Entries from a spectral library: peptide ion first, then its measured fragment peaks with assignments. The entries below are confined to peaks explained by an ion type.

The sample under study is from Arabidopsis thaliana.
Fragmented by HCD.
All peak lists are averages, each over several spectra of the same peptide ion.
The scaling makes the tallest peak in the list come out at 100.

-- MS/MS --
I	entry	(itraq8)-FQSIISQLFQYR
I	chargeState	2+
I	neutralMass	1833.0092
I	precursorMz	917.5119
ProductMz,RA %,Ion
136.075,29,imm Y
158.093,36,y1-NH3
175.119,72,y1
321.155,45,y2-NH3
452.279,100,b1
552.345,27,a2
580.337,56,b2
649.356,33,b3-H2O
667.361,48,b3
780.454,52,b4
893.544,34,b5
941.478,61,y7
1054.570,50,y8
Match confidence: 0.99

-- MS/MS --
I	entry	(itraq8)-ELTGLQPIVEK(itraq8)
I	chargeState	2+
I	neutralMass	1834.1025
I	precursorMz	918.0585
ProductMz,RA %,Ion
305.212,15,whole tag
434.252,100,b1
435.248,15,b1 isotope
451.315,49,y1
519.340,17,a2
547.334,33,b2
580.351,16,y2
630.373,11,b3-H2O
648.389,18,b3
687.403,19,b4-H2O
705.405,61,b4
790.497,23,a5
818.488,36,b5
889.576,19,y5
946.563,30,b6
Match confidence: 0.99

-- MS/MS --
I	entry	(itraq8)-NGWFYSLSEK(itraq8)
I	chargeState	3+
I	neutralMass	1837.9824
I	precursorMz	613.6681
ProductMz,RA %,Ion
136.075,100,imm Y
159.091,31,imm W
305.208,9,whole tag
419.252,27,b1
451.315,33,y1
476.272,48,b2
580.355,6,y2
634.357,40,a3
662.353,40,b3
667.389,17,y3
781.427,12,a4
809.422,24,b4
Match confidence: 0.99

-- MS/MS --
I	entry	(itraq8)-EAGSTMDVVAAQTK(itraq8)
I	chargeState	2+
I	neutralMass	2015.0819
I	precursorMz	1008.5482
ProductMz,RA %,Ion
305.213,8,whole tag
348.124,6,internal TMD
406.255,9,a1
434.252,64,b1
451.315,15,y1
477.295,5,a2
505.289,23,b2
552.365,11,y2
562.312,14,b3
621.345,7,a4
631.336,8,b4-H2O
649.347,14,b4
722.395,5,a5
732.379,17,b5-H2O
750.393,13,b5
751.461,7,y4
822.495,9,y5
881.436,12,b6
978.448,11,b7-H2O
996.457,100,b7
1067.519,6,a8
1095.525,26,b8
Match confidence: 0.99